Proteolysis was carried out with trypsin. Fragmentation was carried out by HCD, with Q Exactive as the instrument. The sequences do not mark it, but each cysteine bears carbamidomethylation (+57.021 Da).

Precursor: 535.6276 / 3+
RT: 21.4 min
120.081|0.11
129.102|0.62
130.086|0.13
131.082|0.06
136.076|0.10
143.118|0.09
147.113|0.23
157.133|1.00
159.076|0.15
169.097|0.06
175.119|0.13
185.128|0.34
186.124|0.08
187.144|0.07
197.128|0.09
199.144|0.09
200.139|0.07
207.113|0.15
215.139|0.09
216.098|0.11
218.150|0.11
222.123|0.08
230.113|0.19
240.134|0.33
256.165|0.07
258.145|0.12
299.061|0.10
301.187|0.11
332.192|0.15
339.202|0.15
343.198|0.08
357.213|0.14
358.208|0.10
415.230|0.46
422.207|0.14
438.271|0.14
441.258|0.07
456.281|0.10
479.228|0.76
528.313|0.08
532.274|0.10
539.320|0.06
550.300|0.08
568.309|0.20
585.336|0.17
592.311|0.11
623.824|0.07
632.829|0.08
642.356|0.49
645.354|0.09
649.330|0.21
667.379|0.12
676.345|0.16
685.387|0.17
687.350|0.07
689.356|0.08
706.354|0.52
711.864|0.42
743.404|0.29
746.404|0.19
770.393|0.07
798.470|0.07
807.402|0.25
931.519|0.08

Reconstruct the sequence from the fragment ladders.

In neutral form, the 3+ precursor at m/z 535.6276 has a mass of 1603.861 Da.

y series (read from the C-terminus; start 19.018, water plus a proton):
y1 147.113: +128.095 = K
y2 218.150: +71.037 = A
y4 422.207: +204.057 = possibly G + M(+15.99) (order not shown)
y5 479.228: +57.021 = G
y6 592.311: +113.083 = L/I
y7 649.330: +57.019 = G
y8 706.354: +57.024 = G
y9 807.402: +101.048 = T
Step from the final y ion to the whole peptide (MH+): 797.47 = a stretch of undetermined residues

b series read N-terminus first; origin at a proton (1.007):
b2 258.145: +257.138 = possibly E + K, or R + T (order not shown)
b3 357.213: +99.068 = V
b4 456.281: +99.068 = V
b6 685.387: +229.106 = possibly Q + T (order not shown)
b7 798.470: +113.083 = L/I

That gives {257.138}VV{229.106}LTGGLG{204.057}AK; these steps do not settle the rest. Leu and Ile weigh the same, so both are written L.

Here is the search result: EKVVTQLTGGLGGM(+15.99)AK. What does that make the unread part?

EK weighs 257.138, for the gap of 257.138.
TQ weighs 229.106, for the gap of 229.106.
GM(+15.99) weighs 204.057, for the gap of 204.057.
Whole peptide: calculated 1603.860 Da, measured 1603.861.

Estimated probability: 99%
Peak labels:
* 479.228 = y5
* 129.102 = y1-H2O
* 706.354 = y8
* 642.356 = y8-CH4SO
* 415.230 = y5-CH4SO
* 240.134 = b2-H2O
* 743.404 = y9-CH4SO
* 807.402 = y9
* 147.113 = y1
* 649.330 = y7
* 585.336 = y7-CH4SO
* 685.387 = b6
* 339.202 = b3-H2O
* 357.213 = b3
* 438.271 = b4-H2O
* 422.207 = y4
* 130.086 = y1-NH3
* 667.379 = b6-H2O
* 258.145 = b2
* 218.150 = y2
* 592.311 = y6
* 216.098 = int. TGG
* 301.187 = y3-CH4SO
* 358.208 = y4-CH4SO
* 456.281 = b4
* 343.198 = b6(2+)
* 528.313 = y6-CH4SO
* 441.258 = b8-H2O(2+)
* 798.470 = b7
* 200.139 = y2-H2O
* 539.320 = b5-H2O